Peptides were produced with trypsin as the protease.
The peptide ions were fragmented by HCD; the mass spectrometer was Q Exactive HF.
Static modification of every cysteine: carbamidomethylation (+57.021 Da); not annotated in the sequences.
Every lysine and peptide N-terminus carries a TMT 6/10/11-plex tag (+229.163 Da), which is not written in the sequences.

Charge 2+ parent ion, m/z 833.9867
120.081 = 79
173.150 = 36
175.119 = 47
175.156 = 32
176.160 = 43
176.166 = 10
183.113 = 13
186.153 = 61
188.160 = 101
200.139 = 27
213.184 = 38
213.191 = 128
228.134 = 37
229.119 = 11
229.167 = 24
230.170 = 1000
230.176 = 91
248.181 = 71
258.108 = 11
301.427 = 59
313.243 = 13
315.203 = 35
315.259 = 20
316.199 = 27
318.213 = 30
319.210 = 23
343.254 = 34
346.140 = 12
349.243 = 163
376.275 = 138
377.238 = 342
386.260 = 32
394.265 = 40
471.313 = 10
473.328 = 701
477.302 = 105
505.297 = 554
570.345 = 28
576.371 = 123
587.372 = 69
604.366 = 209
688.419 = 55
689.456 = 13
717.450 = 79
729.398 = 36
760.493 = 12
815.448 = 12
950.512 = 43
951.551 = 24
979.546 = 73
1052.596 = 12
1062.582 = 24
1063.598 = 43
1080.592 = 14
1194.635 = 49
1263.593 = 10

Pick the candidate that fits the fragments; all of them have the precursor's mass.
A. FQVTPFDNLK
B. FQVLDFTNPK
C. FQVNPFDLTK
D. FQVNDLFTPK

B.

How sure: high, 99%
Peak annotations:
230.170  cleaved tag
473.328  y2
505.297  b2
377.238  b1
604.366  b3
349.243  a1
376.275  y1
576.371  a3
477.302  a2
717.450  b4
120.081  imm(F)
979.546  b6
587.372  y3
688.419  y4
1194.635  b8
950.512  y6
1063.598  y7
228.134  int. QV
570.345  y3-NH3
200.139  int. QV-CO
951.551  a6
1062.582  b7-H2O
1080.592  b7
689.456  a4
1052.596  a7
815.448  b5-NH3
229.119  int. LD